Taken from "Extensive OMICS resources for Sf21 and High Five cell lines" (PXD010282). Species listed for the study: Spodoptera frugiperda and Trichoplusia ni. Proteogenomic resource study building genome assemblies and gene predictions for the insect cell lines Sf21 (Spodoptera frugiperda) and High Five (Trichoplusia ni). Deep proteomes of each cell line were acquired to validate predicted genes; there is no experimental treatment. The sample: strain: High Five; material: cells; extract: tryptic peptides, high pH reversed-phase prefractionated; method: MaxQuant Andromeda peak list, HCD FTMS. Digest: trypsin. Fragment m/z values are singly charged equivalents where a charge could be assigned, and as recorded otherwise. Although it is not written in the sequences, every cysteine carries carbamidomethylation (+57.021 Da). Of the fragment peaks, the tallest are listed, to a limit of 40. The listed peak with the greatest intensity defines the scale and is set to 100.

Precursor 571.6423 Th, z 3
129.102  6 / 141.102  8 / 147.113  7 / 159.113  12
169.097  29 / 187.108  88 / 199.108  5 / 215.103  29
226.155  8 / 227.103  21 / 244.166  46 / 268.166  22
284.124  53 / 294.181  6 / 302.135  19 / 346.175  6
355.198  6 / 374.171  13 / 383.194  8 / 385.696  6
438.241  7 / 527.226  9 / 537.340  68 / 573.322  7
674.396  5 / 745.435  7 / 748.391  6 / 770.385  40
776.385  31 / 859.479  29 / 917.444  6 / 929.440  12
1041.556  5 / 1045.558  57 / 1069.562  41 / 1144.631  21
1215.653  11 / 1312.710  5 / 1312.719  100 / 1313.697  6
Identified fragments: 147.113 is y1 +K, 244.166 is y2 +P, 537.340 is y5 +PPV, 674.396 is y6 +H, 745.435 is y7 +A, 859.479 is y8 +N, 1045.558 is y9 +W, 1144.631 is y10 +V, 1215.653 is y11 +A, 1312.719 is y12 +P, 215.103 is b2 +DV, 302.135 is b3 +S, 129.102 is y1-H2O, 226.155 is y2-H2O, 284.124 is b3-H2O, 383.194 is b4-H2O, 187.108 is a2, 141.102 is internal-PA-CO, 169.097 is internal-PA, 268.166 is internal-VPA, 294.181 is internal-PPV, 355.198 is internal-SVPA
Putative peptide: DVSVPAVWNAHPPVPK (99%)
Modifications: none; Chemical formula: C80H121N21O21; Calculated mass: 1711.9046 Da; Error: +0.3 ppm; Order not shown by the fragments: D1-V2, P12-V14